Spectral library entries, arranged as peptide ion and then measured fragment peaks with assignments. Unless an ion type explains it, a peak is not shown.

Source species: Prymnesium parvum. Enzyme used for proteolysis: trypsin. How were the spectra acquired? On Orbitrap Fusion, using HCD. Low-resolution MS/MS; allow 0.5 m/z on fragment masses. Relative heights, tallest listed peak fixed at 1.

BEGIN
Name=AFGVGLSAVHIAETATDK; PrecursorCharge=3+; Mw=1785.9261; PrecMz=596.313
mz	int	label
147.07	0.12	y1
191.13	1.00	a2
201.15	0.22	b2-H2O
219.17	0.35	b2
258.13	0.07	b3-H2O
262.13	0.14	y2
276.11	0.39	b3
347.16	0.10	a4
363.19	0.09	y3
375.18	0.06	b4
493.31	0.14	y9++
535.26	0.06	y5
578.24	0.06	y11++
678.40	0.11	y13++
706.87	0.19	y14++
735.34	0.28	y7
763.55	0.12	b16++
784.90	0.12	y16++
848.44	0.20	y8
985.47	0.35	y9
986.30	0.08	y9 iso1
END
Match confidence: 99%

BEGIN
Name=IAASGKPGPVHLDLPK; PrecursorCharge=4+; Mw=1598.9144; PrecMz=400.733
mz	int	label
129.18	1.00	y1-H2O
147.17	0.13	y1
157.13	0.19	a2
185.18	0.15	b2
226.24	0.12	y2-H2O
244.19	0.35	y2
357.23	0.10	y3
358.15	0.03	y3 iso1
361.75	0.03	y6++
472.32	0.04	y4
488.34	0.11	y9++
585.38	0.05	y5
722.43	0.07	y6
723.43	0.03	y6 iso1
1072.55	0.04	y10
END
Match confidence: 99%

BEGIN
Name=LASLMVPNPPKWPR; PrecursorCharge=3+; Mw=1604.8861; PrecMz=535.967
mz	int	label
157.15	0.69	a2 or y1-H2O
159.13	0.19	imm. W
167.12	0.10	b2-H2O
175.14	0.23	y1
185.10	0.62	b2
244.18	0.30	a3
254.14	0.25	b3-H2O or y2-H2O
272.19	0.30	y2 or b3
390.69	0.39	y6++
458.19	0.09	y3
496.23	0.42	y8++
546.25	0.12	y9++
683.43	0.22	y5
780.49	0.50	y6
781.45	0.18	y6 iso1
894.50	0.10	y7
991.56	1.00	y8
992.55	0.37	y8 iso1
END
Match confidence: 99%

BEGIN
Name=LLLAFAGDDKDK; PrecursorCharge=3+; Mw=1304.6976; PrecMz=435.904
mz	int	label
120.12	1.00	imm. F
129.12	0.37	y1-H2O
147.17	0.09	y1
199.20	0.46	a2
209.14	0.04	b2-H2O
227.18	0.16	b2
262.14	0.06	y2
339.17	0.03	y6++
390.17	0.07	y3
401.22	0.04	b8++
487.28	0.05	y4-H2O
505.23	0.06	y4
602.28	0.04	y5-H2O
677.33	0.16	y6
748.40	0.16	y7
749.30	0.08	y7 iso1
895.49	0.08	y8
966.46	0.11	y9
END
Match confidence: 99%

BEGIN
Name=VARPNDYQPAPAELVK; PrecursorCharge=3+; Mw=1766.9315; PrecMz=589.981
mz	int	label
136.10	1.00	imm. Y
143.17	0.10	a2
147.15	0.15	y1
171.14	0.10	b2
228.23	0.06	y2-H2O
246.25	0.07	y2
327.12	0.34	b3 or b6++
359.28	0.09	y3
412.82	0.07	y8++
488.34	0.07	y4
653.30	0.85	b6
656.37	0.55	y6
657.35	0.24	y6 iso1
727.33	0.08	y7
816.41	0.32	b7
824.49	0.56	y8
944.53	0.19	b8
END
Match confidence: 99%